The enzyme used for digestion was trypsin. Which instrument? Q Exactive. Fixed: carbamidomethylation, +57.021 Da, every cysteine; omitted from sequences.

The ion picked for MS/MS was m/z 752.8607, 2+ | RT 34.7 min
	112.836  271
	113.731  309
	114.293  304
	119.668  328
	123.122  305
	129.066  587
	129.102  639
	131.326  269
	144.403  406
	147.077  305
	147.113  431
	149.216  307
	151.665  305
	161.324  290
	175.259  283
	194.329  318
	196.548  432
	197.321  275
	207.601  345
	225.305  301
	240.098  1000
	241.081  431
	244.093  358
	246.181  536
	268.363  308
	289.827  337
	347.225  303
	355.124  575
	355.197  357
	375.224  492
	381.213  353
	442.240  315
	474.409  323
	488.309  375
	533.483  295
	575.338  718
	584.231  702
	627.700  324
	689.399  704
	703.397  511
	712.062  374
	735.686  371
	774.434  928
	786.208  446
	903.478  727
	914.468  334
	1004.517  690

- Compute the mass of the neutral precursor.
  It is 1503.707 Da, since (m/z − 1.00728) × 2 gives that value.

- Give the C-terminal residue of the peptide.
  K = lysine.

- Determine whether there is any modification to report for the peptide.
  No, none to report.

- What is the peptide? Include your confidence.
  EQDQTEAQSLEVK (near certain)

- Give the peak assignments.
  y1-18 129.10 | y1 147.11 | b2-18 240.10 | b2-17 241.08 | internal QD 244.09 | y2 246.18 | b3-18 355.12 | y3 375.22 | y4 488.31 | y5 575.34 | b5-18 584.23 | y6 703.40 | y7 774.43 | y8 903.48 | y9 1004.52